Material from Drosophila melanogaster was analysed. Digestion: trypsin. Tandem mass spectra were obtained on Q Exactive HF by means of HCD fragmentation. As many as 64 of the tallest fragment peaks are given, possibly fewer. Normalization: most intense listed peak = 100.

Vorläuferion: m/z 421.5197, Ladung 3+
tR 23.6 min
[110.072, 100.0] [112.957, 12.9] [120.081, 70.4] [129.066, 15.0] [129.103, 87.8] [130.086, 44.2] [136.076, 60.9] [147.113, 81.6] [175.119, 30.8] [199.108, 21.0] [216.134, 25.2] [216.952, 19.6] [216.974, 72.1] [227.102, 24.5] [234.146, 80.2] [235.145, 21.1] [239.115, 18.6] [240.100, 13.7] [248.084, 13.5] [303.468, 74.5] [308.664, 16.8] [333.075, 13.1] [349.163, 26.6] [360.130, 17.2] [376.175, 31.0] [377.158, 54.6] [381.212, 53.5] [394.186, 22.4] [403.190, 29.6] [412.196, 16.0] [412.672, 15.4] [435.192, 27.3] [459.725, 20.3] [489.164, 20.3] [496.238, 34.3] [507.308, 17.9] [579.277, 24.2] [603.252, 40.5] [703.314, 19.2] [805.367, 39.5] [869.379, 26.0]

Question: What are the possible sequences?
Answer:
  QQHPEM(ox)DFSK - near certain, 99%

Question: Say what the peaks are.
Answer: [(110.072, "imm. H"), (129.103, "y1-18"), (147.113, "y1"), (234.146, "y2"), (120.081, "imm. F"), (377.158, "b3-17"), (381.212, "y3"), (130.086, "y1-17"), (603.252, "b5-17"), (496.238, "y4"), (376.175, "b3-18"), (403.190, "y7-64^2"), (435.192, "y7^2"), (869.379, "y7"), (216.134, "y2-18"), (227.102, "int(PE)"), (579.277, "y5-64"), (394.186, "b3"), (199.108, "int(PE-28)"), (489.164, "int(PEM(ox)D)"), (703.314, "b6-64"), (239.115, "b2-18"), (240.100, "b2-17")]

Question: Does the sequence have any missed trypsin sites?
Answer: No site was missed.

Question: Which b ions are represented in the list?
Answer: b3.

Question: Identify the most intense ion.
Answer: For m/z 110.072, the assignment is imm. H: the immonium ion of histidine.